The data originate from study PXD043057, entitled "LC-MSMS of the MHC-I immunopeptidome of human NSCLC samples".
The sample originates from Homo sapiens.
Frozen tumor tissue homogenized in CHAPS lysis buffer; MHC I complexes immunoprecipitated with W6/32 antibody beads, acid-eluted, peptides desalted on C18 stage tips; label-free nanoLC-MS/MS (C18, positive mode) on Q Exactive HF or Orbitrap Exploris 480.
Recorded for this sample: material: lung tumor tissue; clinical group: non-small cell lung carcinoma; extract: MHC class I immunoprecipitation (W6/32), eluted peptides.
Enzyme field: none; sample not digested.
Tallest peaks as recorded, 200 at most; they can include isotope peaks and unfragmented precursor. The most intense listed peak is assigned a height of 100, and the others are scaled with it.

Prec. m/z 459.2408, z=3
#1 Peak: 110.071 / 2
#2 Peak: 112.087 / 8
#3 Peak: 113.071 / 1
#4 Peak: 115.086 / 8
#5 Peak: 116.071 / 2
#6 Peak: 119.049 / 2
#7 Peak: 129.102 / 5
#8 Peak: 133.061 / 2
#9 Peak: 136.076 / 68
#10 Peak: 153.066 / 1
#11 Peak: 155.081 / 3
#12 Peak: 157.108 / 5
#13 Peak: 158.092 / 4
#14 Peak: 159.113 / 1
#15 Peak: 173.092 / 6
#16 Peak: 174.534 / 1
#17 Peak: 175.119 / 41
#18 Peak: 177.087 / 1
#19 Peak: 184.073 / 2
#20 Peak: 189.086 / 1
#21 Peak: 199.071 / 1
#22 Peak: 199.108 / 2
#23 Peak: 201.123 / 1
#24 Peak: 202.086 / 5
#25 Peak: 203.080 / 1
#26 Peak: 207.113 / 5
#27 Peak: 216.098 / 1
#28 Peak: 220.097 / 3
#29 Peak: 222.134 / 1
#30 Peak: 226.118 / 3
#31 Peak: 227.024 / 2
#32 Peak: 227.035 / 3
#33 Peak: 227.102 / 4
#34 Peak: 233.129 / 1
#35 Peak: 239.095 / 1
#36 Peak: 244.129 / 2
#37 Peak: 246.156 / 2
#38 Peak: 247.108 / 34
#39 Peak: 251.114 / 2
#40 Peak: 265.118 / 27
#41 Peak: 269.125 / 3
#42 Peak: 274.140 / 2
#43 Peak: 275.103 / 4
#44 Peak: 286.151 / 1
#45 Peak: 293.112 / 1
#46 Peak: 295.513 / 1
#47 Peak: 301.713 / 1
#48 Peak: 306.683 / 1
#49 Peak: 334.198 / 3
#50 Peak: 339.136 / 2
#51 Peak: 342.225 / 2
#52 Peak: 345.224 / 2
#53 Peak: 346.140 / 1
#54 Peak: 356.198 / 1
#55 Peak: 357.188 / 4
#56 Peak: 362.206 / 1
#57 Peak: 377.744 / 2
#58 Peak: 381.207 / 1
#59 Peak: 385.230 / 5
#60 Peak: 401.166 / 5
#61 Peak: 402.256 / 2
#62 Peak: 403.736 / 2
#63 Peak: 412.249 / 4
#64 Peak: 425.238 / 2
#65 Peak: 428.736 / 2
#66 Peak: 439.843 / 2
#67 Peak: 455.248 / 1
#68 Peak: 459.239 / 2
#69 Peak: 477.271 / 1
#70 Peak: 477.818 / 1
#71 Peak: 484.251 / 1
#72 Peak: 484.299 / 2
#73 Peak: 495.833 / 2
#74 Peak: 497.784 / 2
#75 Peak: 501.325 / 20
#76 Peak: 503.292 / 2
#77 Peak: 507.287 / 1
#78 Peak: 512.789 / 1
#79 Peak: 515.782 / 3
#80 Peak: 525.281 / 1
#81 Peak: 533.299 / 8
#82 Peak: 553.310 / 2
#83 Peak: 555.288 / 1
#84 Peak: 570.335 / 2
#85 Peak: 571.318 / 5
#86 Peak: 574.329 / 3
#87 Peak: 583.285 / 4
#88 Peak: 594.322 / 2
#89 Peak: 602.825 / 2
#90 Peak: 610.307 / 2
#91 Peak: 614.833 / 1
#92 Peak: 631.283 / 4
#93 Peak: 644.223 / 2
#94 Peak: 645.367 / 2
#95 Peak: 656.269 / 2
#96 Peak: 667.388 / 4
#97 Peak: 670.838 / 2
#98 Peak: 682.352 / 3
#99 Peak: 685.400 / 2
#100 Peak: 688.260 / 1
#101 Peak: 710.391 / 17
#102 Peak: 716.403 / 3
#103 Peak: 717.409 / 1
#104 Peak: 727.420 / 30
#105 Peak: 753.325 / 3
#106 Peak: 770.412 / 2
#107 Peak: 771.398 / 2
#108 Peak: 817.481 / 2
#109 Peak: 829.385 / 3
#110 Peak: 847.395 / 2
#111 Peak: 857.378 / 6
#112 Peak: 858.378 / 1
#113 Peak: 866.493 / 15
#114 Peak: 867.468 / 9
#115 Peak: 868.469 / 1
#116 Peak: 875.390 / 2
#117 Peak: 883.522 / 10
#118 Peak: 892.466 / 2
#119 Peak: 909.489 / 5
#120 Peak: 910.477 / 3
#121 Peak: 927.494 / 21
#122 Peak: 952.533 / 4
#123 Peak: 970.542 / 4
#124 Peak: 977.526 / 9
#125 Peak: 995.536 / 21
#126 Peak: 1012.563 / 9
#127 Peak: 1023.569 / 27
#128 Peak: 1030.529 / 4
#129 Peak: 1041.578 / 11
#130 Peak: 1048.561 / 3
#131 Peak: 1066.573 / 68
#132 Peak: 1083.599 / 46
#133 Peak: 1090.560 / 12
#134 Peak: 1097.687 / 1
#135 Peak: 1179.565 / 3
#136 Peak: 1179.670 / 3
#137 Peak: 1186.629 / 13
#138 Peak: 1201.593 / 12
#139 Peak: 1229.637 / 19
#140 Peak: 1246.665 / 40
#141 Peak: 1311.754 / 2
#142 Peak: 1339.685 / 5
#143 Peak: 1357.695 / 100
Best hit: EYAERPEVARR [confident]
Modifications: none
Calculated mass: 1374.7004 Da
Mass error: +0.1 ppm
Explained intensity: 53%
Backbone bonds with an ion: 8 of 10
Protein match: Rho guanine nucleotide exchange factor 18 (ARHGEF18, Q6ZSZ5)
Protein positions: 1190-1200
Peaks accounted for: 175.119 is y1; 402.256 is y3; 501.325 is y4; 727.420 is y6; 883.522 is y7; 1012.563 is y8; 1083.599 is y9; 1246.665 is y10; 293.112 is b2; 875.390 is b7; 1201.593 is b10; 157.108 is y1-H2O; 158.092 is y1-NH3; 385.230 is y3-NH3; 484.299 is y4-NH3; 306.683 is y5-H2O^2; 710.391 is y6-NH3; 866.493 is y7-NH3; 995.536 is y8-NH3; 497.784 is y8-H2O^2; 1066.573 is y9-NH3; 533.299 is y9-H2O^2; 1229.637 is y10-NH3; 614.833 is y10-H2O^2; 275.103 is b2-H2O; 346.140 is b3-H2O; 631.283 is b5-H2O; 857.378 is b7-H2O; 265.118 is a2; 847.395 is a7; 459.239 is parent^3; 199.108 is int(PE-CO); 227.102 is int(PE); 286.151 is int(ER); 357.188 is int(AER); 553.310 is int(PEVAR); 112.087 is immonium R-NH3; 136.076 is immonium Y; 858.378 is b7-H2O+i